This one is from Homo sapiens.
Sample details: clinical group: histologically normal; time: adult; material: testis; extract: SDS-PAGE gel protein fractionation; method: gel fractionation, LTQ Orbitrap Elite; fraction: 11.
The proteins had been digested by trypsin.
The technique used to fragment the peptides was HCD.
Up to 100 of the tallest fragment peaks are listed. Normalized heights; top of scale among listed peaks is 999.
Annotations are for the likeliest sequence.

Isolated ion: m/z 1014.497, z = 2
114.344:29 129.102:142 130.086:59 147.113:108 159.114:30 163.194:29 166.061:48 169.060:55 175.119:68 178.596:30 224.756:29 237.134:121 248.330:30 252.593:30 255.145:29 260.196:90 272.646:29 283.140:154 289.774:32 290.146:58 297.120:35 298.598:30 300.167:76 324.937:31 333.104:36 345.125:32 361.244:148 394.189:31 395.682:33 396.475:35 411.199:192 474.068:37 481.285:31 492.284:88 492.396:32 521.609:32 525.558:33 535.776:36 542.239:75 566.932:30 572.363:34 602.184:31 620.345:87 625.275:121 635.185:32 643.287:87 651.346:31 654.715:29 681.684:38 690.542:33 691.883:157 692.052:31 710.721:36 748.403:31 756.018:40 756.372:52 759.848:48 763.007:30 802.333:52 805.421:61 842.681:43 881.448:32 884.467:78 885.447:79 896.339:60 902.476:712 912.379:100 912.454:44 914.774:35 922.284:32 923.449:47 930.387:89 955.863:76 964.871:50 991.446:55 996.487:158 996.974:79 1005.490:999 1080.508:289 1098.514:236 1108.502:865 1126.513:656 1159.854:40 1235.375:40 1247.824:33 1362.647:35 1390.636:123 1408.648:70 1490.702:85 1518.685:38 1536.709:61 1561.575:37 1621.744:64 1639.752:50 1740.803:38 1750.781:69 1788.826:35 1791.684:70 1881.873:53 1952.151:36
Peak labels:
129.10	y1-H2O
130.09	y1-NH3
147.11	y1
169.06	b2-H2O
260.20	y2
283.14	int(PGQ)
297.12	b3-H2O
361.24	y3
411.20	int(PGQQ)
481.29	int(RQPV)
492.28	y4
542.24	int(PGQQM)
620.35	y5
643.29	int(PGQQMT)
691.88	y12²⁺
748.40	y6
759.85	b14-H2O²⁺
802.33	b7
805.42	y7
884.47	y8-H2O
885.45	y8-NH3
902.48	y8
912.38	b8-H2O
912.45	y16-H2O²⁺
930.39	b8
1005.49	p-H2O²⁺
1098.51	a10
1108.50	b10-H2O
1126.51	b10
1390.64	b13-H2O
1408.65	b13
1518.69	b14-H2O
1536.71	b14
1750.78	b16-H2O
1881.87	b17
Candidate: [Acetyl]-SGQSEDRQPVPGQQMTLK - near certain, 99%
Mods: acetylation on the N-terminus
Formula: C83H138N26O31S
Calculated monoisotopic mass: 2026.9742 Da
Intensity explained: 65%
Taxon: Homo sapiens
Observed mass: 2026.979 Da
Stretches of unproven order: S1-D6, P9-V10